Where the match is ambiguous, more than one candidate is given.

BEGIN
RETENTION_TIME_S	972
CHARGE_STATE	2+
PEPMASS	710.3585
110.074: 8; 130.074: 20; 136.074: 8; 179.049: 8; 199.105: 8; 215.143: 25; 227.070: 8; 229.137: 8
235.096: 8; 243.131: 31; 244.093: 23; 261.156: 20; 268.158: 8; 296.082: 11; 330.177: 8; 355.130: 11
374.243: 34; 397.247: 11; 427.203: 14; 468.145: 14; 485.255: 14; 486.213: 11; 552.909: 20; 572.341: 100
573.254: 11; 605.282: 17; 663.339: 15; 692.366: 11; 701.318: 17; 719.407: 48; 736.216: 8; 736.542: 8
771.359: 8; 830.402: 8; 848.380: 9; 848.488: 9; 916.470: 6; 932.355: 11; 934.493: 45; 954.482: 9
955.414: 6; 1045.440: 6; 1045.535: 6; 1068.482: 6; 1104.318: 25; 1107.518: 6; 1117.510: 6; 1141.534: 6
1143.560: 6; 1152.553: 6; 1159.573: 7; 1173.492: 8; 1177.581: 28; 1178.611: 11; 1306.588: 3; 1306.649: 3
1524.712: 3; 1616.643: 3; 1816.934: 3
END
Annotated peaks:
261.16,y(3)
374.24,y(4)
572.34,y(6)
719.41,y(7)
934.49,y(9)
1177.58,y(11)
1306.65,y(12)
243.13,b(2)
486.21,b(4)
573.25,b(5)
701.32,b(6)
848.38,b(7)
1159.57,b(10)
1045.54,y(10)-17
1141.53,b(10)-18
215.14,a(2)
244.09,internal DQ
Suggested sequence: IEDQSQFPTLGGK - 99%
Modified residues: none
Formula: C62H98N16O22
Theoretical neutral mass: 1418.7042 Da
Precursor mass error: -1.2 ppm
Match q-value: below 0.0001
Precursor neutral mass: 1418.702 Da
Residues the ladder does not order: D3-Q4, P8-T9, G11-K13

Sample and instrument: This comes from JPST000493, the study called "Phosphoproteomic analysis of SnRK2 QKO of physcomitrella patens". Conditions of this sample: organism: Physcomitrella patens. Protease used: trypsin. MS instrument: TripleTOF 5600.